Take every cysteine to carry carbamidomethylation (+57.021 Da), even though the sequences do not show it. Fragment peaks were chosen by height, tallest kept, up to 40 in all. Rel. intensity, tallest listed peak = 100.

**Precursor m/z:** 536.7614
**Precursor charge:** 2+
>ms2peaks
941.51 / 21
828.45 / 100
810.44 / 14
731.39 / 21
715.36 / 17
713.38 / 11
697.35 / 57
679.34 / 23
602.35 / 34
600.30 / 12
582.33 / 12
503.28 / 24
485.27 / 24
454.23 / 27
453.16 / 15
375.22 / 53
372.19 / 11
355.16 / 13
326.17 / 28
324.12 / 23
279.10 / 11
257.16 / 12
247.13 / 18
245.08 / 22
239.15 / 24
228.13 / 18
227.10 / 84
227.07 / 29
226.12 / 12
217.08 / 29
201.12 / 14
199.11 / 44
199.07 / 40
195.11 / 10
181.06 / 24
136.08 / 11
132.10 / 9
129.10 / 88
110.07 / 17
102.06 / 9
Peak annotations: 132.10 -> y1 +L, 247.13 -> y2 +D, 375.22 -> y3 +K, 503.28 -> y4 +Q, 602.35 -> y5 +V, 731.39 -> y6 +E, 828.45 -> y7 +P, 245.08 -> b2 +ED, 485.27 -> y4-H2O, 713.38 -> y6-H2O, 810.44 -> y7-H2O, 227.07 -> b2-H2O, 324.12 -> b3-H2O, 453.16 -> b4-H2O, 102.06 -> a1, 217.08 -> a2, 199.11 -> int(PE-CO), 227.10 -> int(PE), 228.13 -> int(VQ), 257.16 -> int(QK), 326.17 -> int(PEV), 372.19 -> int(QKD), 454.23 -> int(PEVQ), 582.33 -> int(PEVQK), 697.35 -> int(PEVQKD)
Putative peptide: EDPEVQKDL - almost certain, 99%
Molecular formula: C45H73N11O19
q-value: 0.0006
Protein's organism: Caenorhabditis elegans
Precursor neutral mass: 1071.508 Da
Order taken from the database: E1-D2

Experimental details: The sample material stems from Caenorhabditis elegans. Conditions of this sample: strain: syp-4::ha(ie29); gfp::cosa-1(meIs8); genotype: HA-tagged SYP-4, GFP-tagged COSA-1; material: meiotic nuclei from germline; time: young adult (48 hours after L1); medium: peptone-enriched nematode growth medium with E. coli OP50; treatment: bait: anti-HA antibody (SYP-4::HA); extract: anti-HA immunoprecipitation, in-gel digestion. Protease used: chymotrypsin.